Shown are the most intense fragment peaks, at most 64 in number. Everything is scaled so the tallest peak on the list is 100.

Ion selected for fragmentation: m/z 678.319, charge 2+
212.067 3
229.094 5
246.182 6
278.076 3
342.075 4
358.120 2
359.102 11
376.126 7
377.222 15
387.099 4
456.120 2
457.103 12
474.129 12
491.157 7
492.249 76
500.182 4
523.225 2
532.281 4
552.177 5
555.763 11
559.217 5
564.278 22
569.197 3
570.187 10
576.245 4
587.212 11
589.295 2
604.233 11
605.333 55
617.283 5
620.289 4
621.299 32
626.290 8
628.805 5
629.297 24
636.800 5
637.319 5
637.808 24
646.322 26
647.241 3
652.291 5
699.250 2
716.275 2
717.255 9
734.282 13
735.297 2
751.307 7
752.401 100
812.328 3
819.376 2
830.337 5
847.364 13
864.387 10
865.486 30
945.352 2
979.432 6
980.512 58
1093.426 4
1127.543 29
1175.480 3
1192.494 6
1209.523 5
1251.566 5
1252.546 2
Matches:
#1 NNM(ox)DLFIDMVK, 0.99
Mods: oxidation on M3
Chemical formula: C58H94N14O19S2
Calculated mass: 1354.6261 Da
Explained intensity: 77%
Bonds covered: 10 of 10
Source protein: Serine-repeat antigen protein 6 (SERA6, Q9TY96)
Position in protein: 761-771
Precursor neutral mass: 1354.623 Da
Order not shown by the fragments: none
Peak identities:
212.067	b2-NH3
229.094	b2
246.182	y2
358.120	b3-H2O
359.102	b3-NH3
376.126	b3
377.222	y3
474.129	b4-NH3
491.157	b4
492.249	y4
523.225	internal M(ox)DLF
532.281	y9-CH4SO^2
555.763	y9-NH3^2
564.278	y9^2
576.245	a5
587.212	b5-NH3
604.233	b5
605.333	y5
621.299	y10^2
646.322	prec-CH4SO^2
734.282	b6-NH3
751.307	b6
752.401	y6
847.364	b7-NH3
864.387	b7
865.486	y7
979.432	b8
980.512	y8
1093.426	b9-NH3
1127.543	y9
1192.494	b10-NH3
1209.523	b10

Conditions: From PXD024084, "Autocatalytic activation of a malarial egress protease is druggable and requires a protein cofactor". Species sampled: Plasmodium falciparum 3D7. The study examines how the malaria parasite egress protease SERA6 is activated at egress. Internally HA-tagged SERA6 (SERA6-mTAP) was immunoprecipitated from schizonts sampled over the course of egress. Coomassie-stained gel bands were analysed by peptide mapping to define the processed SERA6 species and co-purifying proteins. Sample details: material: schizonts (in human erythrocytes); extract: anti-HA immunoprecipitate, SDS-PAGE gel band; fraction: gel band D. The digesting enzyme was trypsin. MS2 spectra: CID, acquired on Orbitrap Fusion Lumos.